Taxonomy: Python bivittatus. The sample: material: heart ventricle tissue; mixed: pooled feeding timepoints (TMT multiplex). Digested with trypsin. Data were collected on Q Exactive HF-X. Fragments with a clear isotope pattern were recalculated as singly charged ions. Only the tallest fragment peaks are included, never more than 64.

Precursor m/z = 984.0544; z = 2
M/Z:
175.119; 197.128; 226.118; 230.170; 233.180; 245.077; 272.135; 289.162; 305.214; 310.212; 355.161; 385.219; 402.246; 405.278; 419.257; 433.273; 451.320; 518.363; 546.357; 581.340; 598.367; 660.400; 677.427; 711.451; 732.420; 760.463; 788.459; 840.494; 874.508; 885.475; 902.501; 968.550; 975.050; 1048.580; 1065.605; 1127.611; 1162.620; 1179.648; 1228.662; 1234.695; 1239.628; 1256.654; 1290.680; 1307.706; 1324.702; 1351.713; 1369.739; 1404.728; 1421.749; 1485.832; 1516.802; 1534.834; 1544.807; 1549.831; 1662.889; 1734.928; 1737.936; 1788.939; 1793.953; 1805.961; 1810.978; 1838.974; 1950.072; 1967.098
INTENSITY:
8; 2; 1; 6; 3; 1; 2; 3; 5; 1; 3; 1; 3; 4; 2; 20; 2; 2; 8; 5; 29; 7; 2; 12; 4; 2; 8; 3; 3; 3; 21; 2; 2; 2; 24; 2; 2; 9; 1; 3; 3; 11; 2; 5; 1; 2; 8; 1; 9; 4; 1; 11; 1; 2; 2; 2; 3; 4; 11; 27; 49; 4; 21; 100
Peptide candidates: {"[+304.2071]-QLNQNPQEIPVLNR": 0.99}
Precursor error: +1.1 ppm
Cleavages seen: 12 of 13
Protein match: Aminopeptidase N (ANPEP, A0A9F3W2L3)
Residues: 682-695
Organism: Python bivittatus
Order taken from the database: P10-V11
Ions assigned: y1 at 175.119, PV internal at 197.128, PQ internal at 226.118, y2-17 at 272.135, y2 at 289.162, whole tag at 305.214, IPV internal at 310.212, PQE internal at 355.161, y3-17 at 385.219, y3 at 402.246, a1 at 405.278, b1 at 433.273, a2 at 518.363, b2 at 546.357, y5-17 at 581.340, y5 at 598.367, b3 at 660.400, y6 at 711.451, a4 at 760.463, b4 at 788.459, y7 at 840.494, a5 at 874.508, b5-17 at 885.475, b5 at 902.501, y8 at 968.550, parent-18^2 at 975.050, y9-17 at 1048.580, y9 at 1065.605, b7 at 1127.611, y10-17 at 1162.620, y10 at 1179.648, a8 at 1228.662, b8-17 at 1239.628, b8 at 1256.654, y11-17 at 1290.680, y11 at 1307.706, b9 at 1369.739, y12-17 at 1404.728, y12 at 1421.749, y13 at 1534.834, parent at 1967.098